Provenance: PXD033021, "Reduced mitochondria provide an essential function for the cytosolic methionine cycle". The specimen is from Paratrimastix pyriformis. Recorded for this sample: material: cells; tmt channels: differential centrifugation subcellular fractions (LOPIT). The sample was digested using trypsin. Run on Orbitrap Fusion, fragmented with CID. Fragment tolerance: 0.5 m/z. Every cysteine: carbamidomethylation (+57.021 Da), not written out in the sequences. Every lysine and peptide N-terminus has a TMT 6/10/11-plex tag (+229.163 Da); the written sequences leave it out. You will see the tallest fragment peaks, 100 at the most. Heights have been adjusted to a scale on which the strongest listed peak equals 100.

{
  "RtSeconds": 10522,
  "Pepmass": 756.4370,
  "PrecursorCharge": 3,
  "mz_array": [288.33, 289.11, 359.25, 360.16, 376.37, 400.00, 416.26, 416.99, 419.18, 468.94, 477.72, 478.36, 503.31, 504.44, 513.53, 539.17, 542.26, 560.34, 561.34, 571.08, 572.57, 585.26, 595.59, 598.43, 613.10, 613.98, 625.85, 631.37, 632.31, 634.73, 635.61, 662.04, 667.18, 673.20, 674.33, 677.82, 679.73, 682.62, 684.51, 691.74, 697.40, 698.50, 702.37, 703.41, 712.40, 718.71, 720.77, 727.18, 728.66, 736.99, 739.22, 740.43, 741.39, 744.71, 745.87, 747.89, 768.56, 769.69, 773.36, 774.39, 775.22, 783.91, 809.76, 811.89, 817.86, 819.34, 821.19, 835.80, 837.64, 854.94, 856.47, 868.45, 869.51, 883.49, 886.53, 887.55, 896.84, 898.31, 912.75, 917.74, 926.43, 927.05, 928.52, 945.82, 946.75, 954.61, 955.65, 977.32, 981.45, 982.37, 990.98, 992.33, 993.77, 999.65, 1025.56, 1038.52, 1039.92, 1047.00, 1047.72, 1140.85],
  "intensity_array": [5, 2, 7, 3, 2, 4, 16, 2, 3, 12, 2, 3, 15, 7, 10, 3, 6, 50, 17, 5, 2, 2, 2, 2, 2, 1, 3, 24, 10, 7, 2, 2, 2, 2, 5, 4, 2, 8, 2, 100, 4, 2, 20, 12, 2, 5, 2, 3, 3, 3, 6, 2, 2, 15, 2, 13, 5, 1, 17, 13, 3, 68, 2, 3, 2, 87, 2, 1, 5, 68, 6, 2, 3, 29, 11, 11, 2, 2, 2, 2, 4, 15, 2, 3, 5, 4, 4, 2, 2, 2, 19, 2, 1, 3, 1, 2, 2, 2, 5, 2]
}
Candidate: GLPTVASVADQILAAAGSGALR (prob. 99%)
Mass error: +1.9 ppm
Cleavages seen: 14 of 21
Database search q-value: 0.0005
Species: Paratrimastix pyriformis
Specificity: one end was not made by the enzyme
Order taken from the database: G1-V5, S7-V8, D10-Q11, L21-R22
Fragment ions: 288.33 [y2], 359.25 [y3], 416.26 [y4], 503.31 [y5], 560.34 [y6], 631.37 [y7], 702.37 [y8], 773.36 [y9], 886.53 [y10], 999.65 [y11], 697.40 [b5], 768.56 [b6], 954.61 [b8], 513.53 [b9^2], 691.74 [b12^2], 747.89 [b13^2], 783.91 [b14^2], 819.34 [b15^2], 854.94 [b16^2], 883.49 [b17^2], 869.51 [y10-17], 990.98 [y21^2 or b20^2], 504.44 [y5 iso1], 561.34 [y6 iso1], 632.31 [y7 iso1], 698.50 [b5 iso1], 703.41 [y8 iso1], 769.69 [b6 iso1]